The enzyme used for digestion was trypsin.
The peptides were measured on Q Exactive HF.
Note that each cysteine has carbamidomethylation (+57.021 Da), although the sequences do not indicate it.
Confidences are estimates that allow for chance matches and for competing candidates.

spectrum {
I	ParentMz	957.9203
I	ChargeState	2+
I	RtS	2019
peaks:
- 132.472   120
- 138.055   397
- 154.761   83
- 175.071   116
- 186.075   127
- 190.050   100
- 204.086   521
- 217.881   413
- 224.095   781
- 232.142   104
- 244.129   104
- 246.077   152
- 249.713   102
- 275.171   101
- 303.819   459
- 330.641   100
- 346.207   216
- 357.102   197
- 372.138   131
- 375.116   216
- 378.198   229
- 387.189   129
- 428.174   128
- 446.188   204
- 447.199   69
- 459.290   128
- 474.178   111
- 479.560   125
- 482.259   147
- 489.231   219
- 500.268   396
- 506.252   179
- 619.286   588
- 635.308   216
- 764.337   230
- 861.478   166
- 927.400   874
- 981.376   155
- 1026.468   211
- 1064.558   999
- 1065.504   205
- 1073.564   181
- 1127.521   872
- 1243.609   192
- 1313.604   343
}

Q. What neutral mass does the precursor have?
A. The value is 1913.826 Da, the product of (m/z − 1.00728) and 2.

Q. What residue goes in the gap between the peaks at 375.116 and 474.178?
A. It works out to 99.062, which fits valine (V) (residue mass 99.068).

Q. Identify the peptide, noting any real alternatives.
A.
1) SDDGVQWTVYEEQGSSK [firm, 99%]

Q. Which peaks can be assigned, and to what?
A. {"a2": 175.071, "b4-18": 357.102, "b4": 375.116, "y4": 378.198, "a5": 446.188, "b5": 474.178, "y5-17": 489.231, "y5": 506.252, "y6": 635.308, "y7": 764.337, "y8": 927.400, "y9": 1026.468, "y10": 1127.521, "y11": 1313.604}

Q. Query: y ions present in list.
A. y4, y5, y6, y7, y8, y9, y10 and y11.

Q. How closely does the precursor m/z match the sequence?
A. The m/z should be 957.9212 in theory, so the error is -1.0 ppm.

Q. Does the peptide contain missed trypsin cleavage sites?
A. It has none.

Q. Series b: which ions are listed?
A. b4 and b5.